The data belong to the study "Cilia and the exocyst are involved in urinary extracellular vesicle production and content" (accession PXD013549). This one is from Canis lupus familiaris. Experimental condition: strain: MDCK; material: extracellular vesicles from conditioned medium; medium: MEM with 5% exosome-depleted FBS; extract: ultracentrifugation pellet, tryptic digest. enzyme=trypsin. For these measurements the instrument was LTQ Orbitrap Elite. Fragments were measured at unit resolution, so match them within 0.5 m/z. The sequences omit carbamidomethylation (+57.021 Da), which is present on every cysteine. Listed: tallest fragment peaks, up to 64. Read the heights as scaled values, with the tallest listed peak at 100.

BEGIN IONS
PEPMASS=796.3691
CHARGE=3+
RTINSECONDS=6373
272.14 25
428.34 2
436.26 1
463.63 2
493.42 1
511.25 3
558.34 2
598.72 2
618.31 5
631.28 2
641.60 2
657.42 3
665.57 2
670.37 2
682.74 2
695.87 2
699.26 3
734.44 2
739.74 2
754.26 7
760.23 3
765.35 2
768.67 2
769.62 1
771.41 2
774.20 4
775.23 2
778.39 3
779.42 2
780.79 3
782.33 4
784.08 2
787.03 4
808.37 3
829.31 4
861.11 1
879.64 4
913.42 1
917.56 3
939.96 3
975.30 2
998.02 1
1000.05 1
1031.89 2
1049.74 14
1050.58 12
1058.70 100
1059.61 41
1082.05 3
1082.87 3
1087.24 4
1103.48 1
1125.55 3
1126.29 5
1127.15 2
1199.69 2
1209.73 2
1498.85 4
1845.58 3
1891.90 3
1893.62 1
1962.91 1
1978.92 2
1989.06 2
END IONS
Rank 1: HSAVDFGDLEQLADSGSDRDPR 0.90
Calculated mass: 2386.0785 Da | Share of listed intensity explained: 46% | Bond coverage: 7 of 21 | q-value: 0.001 | Source protein: Caveolin-2 (CAV2, O46550) | Protein positions: 22-43 | Observed mass: 2386.085 Da | Residues whose order the peaks leave open: A3-F6, G7-D8, L9-Q11, L12-D14, S15-D20, P21-R22
Fragment ions: {"272.14": "y2", "1082.05": "y20²⁺", "1125.55": "y21²⁺", "657.42": "b6", "829.31": "b8", "1199.69": "b11", "1498.85": "b14", "1058.70": "b20²⁺", "1049.74": "b20-H2O²⁺"}